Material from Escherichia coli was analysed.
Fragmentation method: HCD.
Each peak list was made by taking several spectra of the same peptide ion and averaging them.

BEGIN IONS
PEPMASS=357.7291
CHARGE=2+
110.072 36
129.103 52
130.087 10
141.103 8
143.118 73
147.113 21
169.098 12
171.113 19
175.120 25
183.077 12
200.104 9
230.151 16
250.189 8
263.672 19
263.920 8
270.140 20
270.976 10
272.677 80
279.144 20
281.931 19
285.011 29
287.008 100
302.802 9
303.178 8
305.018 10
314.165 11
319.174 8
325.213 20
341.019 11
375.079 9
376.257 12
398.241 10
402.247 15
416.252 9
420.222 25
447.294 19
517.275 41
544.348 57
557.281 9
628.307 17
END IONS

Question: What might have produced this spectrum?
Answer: AVPATKK
Match confidence: confident

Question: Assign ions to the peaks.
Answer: y5++ at 272.677; a2 at 143.118; y5 at 544.348; y1-H2O at 129.103; y1 at 147.113; y5-H2O++ at 263.672; y4 at 447.294; b2 at 171.113; y3 at 376.257; y1-NH3 at 130.087; int(PATK) at 398.241

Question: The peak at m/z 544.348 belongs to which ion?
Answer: The signal at m/z 544.348 is annotated y5: the last 5 residues (PATKK), charge 1+.

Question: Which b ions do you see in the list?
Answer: b2.

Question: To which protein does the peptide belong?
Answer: Large ribosomal subunit protein bL9 (rplI, P0A7R1), residues 36 to 42.

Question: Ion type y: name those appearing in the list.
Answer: y1, y3, y4 and y5.